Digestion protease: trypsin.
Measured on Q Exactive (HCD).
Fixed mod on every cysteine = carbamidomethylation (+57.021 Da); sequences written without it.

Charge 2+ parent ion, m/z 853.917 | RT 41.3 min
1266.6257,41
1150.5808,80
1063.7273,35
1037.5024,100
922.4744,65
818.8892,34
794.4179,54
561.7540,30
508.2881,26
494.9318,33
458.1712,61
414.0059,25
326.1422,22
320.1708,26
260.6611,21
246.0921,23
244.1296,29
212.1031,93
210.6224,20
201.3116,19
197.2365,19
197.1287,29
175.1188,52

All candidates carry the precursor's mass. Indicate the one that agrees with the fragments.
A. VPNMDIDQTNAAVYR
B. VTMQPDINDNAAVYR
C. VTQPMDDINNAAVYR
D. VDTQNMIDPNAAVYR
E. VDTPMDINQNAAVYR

It's A: VPNMDIDQTNAAVYR. b and y ions that find a matching peak: 7 for A, 2 for B, 2 for C, 2 for D and 2 for E.

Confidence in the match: 90%
Fragment ions: 175.1188 y1, 197.1287 b2, 212.1031 internal PN, 246.0921 internal NM, 320.1708 y2-H2O, 458.1712 internal PNMD, 508.2881 y4, 794.4179 y7, 922.4744 y8, 1037.5024 y9, 1150.5808 y10